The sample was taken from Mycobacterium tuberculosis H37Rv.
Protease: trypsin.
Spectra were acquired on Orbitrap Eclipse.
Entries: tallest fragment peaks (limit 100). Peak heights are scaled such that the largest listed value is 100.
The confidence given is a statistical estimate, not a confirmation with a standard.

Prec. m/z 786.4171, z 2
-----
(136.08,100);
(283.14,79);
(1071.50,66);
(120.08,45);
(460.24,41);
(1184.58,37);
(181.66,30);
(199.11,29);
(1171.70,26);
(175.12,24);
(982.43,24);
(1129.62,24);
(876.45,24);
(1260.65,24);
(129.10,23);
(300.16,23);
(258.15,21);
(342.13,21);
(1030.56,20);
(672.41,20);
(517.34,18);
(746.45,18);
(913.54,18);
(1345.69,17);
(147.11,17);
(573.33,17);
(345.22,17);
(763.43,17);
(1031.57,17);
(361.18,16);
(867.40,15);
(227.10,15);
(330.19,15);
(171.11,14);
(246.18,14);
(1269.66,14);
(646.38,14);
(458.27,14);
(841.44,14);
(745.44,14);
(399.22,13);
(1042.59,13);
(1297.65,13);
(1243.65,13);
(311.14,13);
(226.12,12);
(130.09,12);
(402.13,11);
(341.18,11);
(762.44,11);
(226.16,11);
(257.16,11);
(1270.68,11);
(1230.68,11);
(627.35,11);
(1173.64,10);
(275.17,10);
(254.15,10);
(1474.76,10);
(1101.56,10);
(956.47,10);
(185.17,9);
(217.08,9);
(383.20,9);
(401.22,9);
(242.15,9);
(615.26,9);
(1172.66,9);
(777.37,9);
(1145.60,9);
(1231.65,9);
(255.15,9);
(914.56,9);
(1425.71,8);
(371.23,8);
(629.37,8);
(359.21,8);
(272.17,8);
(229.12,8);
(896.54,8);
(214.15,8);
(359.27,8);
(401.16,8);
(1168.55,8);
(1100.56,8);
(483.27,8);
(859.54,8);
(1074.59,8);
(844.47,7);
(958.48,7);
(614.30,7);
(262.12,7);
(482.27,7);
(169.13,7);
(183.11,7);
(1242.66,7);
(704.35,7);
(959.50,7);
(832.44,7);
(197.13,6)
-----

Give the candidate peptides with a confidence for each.
RVEIEVDDDLIQK [99%]

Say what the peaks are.
y1-H2O	129.10
y1-NH3	130.09
y1	147.11
y2-NH3	258.15
y2	275.17
y3-NH3	371.23
b5	627.35
b7	841.44
b8	956.47
b9	1071.50
b10	1184.58
b11	1297.65
b12	1425.71
Another precursor seems to contribute: KAGEVEYVPSSEVDYMDVSPR (3+, m/z 786.37): y1 175.12, b3 257.16, y2 272.17, y4 458.27, y7 867.40, b8 876.45, y8 982.43